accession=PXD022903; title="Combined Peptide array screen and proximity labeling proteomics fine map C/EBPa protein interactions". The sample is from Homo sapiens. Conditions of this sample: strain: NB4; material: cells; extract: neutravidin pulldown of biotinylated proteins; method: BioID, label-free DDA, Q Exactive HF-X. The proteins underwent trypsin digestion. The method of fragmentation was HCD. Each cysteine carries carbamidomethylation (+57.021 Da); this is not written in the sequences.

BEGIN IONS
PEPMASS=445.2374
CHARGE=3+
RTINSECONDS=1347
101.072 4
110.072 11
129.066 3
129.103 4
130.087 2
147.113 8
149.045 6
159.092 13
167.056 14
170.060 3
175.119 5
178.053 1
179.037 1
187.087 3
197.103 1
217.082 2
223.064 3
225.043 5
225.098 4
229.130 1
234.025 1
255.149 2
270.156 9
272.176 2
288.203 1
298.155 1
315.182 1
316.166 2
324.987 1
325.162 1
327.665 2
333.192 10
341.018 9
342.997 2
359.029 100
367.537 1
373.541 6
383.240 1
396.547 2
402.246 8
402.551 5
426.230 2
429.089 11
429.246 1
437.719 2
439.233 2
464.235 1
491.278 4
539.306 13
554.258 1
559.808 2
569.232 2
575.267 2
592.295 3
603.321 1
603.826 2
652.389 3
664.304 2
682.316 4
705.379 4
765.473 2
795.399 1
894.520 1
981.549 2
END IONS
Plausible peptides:
#1 GASHSELIHNLR (confidence 99%)
Calculated monoisotopic mass: 1332.6898 Da
Mass error: +0.4 ppm
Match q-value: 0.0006
Protein's organism: Homo sapiens
Measured neutral mass: 1332.690 Da
Specificity: one end was not made by the enzyme
Stretches of unproven order: none
Fragment annotation:
  101.072 a2
  110.072 immonium H
  129.066 b2
  175.119 y1
  270.156 y4^2
  288.203 y2
  373.541 y9^3
  383.240 y6^2
  402.246 y3
  402.551 y10^3
  426.230 y11^3
  439.233 precursor-H2O^3
  491.278 y8^2
  539.306 y4
  559.808 y9^2
  569.232 b6
  603.321 y10^2
  603.826 y10^2+i
  652.389 y5
  664.304 b7-H2O
  682.316 b7
  765.473 y6
  795.399 b8
  894.520 y7
  981.549 y8